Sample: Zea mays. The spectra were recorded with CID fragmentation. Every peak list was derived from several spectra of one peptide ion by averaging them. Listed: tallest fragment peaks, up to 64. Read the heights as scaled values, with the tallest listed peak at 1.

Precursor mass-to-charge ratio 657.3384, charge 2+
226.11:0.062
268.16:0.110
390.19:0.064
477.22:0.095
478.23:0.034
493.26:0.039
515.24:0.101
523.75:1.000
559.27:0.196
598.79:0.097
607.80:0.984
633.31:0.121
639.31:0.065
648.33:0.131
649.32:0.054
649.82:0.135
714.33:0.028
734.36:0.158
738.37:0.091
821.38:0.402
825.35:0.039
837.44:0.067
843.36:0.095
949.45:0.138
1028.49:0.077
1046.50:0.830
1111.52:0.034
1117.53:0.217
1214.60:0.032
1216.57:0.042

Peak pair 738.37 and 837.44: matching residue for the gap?
The spacing comes out at 99.07. That corresponds to valine (V), residue mass 99.07.

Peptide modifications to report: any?
No reportable modification.

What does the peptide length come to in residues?
Peptide length = 14 residues.

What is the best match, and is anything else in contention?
{"VPAPQSTGVSGEGK": "firm, 99%"}

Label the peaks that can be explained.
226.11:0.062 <PQ internal>
268.16:0.110 <b_3>
390.19:0.064 <y_4>
477.22:0.095 <y_5>
478.23:0.034 <y_5 M+1>
493.26:0.039 <b_5>
515.24:0.101 <y_11-NH3++>
523.75:1.000 <y_11++>
559.27:0.196 <y_12++>
598.79:0.097 <y_13-H2O++>
607.80:0.984 <y_13++>
633.31:0.121 <y_7>
639.31:0.065 <n/a>
648.33:0.131 <precursor-H2O++>
649.32:0.054 <n/a>
649.82:0.135 <n/a>
714.33:0.028 <n/a>
734.36:0.158 <y_8>
738.37:0.091 <b_8>
821.38:0.402 <y_9>
825.35:0.039 <n/a>
837.44:0.067 <b_9>
843.36:0.095 <n/a>
949.45:0.138 <y_10>
1028.49:0.077 <y_11-H2O>
1046.50:0.830 <y_11>
1111.52:0.034 <n/a>
1117.53:0.217 <y_12>
1214.60:0.032 <n/a>
1216.57:0.042 <n/a>

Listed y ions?
y4, y5, y7, y8, y9, y10, y11, y12 and y13.

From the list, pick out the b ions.
b3, b5, b8 and b9.

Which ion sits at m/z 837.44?
The peak at m/z 837.44 belongs to b_9, i.e. the first 9 residues (VPAPQSTGV), charge 1+.